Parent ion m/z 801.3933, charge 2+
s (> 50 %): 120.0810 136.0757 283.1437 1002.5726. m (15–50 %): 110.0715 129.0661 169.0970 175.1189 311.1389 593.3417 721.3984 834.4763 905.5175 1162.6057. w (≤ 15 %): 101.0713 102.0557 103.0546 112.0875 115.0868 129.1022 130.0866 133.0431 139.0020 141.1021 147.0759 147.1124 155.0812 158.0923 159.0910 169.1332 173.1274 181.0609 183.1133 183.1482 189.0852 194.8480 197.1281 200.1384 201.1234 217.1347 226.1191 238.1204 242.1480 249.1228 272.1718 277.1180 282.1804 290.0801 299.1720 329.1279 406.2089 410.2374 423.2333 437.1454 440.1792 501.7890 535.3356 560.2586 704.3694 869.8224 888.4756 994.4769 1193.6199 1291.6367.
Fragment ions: 101.07 -> Q immonium | 102.06 -> E immonium | 112.09 -> R-NH3 immonium | 120.08 -> F immonium | 133.04 -> C(cam) immonium | 136.08 -> Y immonium | 141.10 -> internal PA-CO | 158.09 -> y_1-NH3 | 169.10 -> internal PA | 175.12 -> y_1 | 242.15 -> internal LQ | 249.12 -> internal FT | 277.12 -> internal FE | 282.18 -> internal PAL | 283.14 -> a_2 | 290.08 -> internal EC[Carbamidomethyl] | 299.17 -> internal LQG | 311.14 -> b_2 | 329.13 -> internal C[Carbamidomethyl]PA | 406.21 -> y_3-NH3 | 410.24 -> internal PALQ | 423.23 -> y_3 | 437.15 -> internal FEC[Carbamidomethyl] | 440.18 -> b_3 | 501.79 -> y_9^2+ | 593.34 -> y_5 | 704.37 -> y_6-NH3 | 721.40 -> y_6 | 834.48 -> y_7 | 905.52 -> y_8 | 1002.57 -> y_9 | 1162.61 -> y_10 | 1291.64 -> y_11
Peptide candidates:
1. YFEC[Carbamidomethyl]PALQGIFTR (confidence 99%)
Bond coverage: 9 of 12
Source protein: CAP-Gly domain-containing linker protein 2 (CLIP2, Q9UDT6)
Location: 129-141
Observed mass: 1600.772 Da
Order taken from the database: Y1-F2, G9-I10, F11-T12

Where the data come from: Species sampled: Homo sapiens. The proteins had been digested by trypsin. Fragmented using HCD.